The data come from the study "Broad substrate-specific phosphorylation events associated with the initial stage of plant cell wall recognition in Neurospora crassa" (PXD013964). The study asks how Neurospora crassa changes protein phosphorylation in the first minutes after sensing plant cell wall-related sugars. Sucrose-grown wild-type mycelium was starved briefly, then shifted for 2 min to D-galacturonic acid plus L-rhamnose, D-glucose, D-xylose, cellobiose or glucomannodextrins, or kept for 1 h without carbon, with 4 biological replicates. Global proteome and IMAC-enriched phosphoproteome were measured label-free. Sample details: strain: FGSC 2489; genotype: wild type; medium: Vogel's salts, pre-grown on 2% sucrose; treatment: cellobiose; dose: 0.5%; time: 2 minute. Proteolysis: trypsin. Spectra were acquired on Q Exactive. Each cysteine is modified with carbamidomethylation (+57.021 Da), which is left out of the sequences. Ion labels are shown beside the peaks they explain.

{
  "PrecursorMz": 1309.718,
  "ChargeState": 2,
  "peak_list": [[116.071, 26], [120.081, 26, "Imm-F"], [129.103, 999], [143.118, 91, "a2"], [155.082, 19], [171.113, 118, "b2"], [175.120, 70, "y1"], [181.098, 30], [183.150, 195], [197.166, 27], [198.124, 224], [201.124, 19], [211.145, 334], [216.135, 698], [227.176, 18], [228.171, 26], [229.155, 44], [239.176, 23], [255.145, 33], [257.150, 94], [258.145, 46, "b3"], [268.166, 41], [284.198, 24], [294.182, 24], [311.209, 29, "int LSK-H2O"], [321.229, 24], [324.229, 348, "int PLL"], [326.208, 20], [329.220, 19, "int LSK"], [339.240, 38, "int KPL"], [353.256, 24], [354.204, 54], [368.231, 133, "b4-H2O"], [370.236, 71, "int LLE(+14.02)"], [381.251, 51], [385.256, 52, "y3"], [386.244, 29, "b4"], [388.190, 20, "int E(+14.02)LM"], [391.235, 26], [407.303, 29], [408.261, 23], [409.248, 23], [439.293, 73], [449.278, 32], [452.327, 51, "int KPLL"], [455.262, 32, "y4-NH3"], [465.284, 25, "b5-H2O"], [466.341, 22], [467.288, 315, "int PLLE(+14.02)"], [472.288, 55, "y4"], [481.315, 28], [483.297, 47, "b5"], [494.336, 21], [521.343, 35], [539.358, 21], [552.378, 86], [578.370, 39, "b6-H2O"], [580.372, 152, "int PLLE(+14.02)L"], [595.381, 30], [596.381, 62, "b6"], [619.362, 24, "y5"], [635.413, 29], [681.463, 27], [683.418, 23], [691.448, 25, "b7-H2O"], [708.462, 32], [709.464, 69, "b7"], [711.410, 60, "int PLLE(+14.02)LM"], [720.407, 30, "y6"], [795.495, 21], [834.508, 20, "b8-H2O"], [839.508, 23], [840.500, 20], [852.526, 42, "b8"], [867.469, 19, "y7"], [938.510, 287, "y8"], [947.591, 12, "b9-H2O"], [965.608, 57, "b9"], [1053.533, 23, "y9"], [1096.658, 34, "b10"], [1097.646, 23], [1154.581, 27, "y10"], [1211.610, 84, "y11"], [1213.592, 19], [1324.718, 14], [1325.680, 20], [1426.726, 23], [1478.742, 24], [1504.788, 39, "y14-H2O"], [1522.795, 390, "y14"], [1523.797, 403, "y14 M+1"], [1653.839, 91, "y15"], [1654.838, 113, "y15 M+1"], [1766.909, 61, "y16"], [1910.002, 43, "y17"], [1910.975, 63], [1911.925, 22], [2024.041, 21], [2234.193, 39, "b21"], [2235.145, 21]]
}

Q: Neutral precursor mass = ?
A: The value is 2617.421 Da, the product of (m/z − 1.00728) and 2.

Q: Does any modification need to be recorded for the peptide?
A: Yep: methylation on E8.

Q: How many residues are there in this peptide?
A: 24 residues long.

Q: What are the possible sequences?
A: GLSKPLLE(+14.02)LMPTLGTDAFTFSPIR (highly likely, 90%)